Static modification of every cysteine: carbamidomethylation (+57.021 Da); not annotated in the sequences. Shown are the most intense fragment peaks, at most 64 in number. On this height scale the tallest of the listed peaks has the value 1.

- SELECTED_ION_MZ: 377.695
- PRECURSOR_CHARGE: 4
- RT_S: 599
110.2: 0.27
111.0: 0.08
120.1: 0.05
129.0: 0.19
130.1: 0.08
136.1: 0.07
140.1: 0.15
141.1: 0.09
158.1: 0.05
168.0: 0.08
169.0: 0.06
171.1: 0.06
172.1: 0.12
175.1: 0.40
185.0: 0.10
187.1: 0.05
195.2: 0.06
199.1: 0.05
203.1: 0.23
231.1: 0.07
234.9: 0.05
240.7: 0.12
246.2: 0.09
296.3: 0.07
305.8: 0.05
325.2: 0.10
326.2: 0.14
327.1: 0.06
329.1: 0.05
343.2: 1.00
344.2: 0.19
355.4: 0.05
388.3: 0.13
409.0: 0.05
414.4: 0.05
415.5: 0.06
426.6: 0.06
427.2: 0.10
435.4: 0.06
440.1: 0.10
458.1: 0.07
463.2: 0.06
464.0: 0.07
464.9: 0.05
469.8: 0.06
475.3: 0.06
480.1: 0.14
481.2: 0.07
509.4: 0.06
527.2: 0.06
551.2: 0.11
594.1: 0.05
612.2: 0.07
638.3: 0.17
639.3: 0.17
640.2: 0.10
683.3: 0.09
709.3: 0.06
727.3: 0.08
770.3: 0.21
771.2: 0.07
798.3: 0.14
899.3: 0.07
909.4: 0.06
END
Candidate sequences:
  TEDGRPTLSAHPAR, 0.99
Formula: C62H102N22O22
Intensity explained: 44%
From protein: H/ACA ribonucleoprotein complex subunit 3 (Nop10, Q9V5P6)
Protein positions: 21-34
Protein's organism: Drosophila melanogaster
Precursor neutral mass: 1506.751 Da
Peak labels: {"y3": 343.2, "y1": 175.1, "a2": 203.1, "y12²⁺ or b6-NH3": 639.3, "y6": 638.3, "y3-NH3": 326.2, "y4": 480.1, "y11³⁺": 388.3, "y4²⁺": 240.7, "y3²⁺": 172.1, "y5": 551.2, "y3-H2O": 325.2, "y2": 246.2, "b2": 231.1, "y9²⁺": 475.3, "y4-NH3": 463.2}

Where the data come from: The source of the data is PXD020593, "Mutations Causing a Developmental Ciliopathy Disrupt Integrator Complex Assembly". Organisms in this study: Drosophila melanogaster and Homo sapiens. Experimental condition: strain: S2. Proteolytic enzyme: trypsin. MS/MS acquired on Orbitrap Fusion. MS2 resolution: low (0.5 m/z tolerance).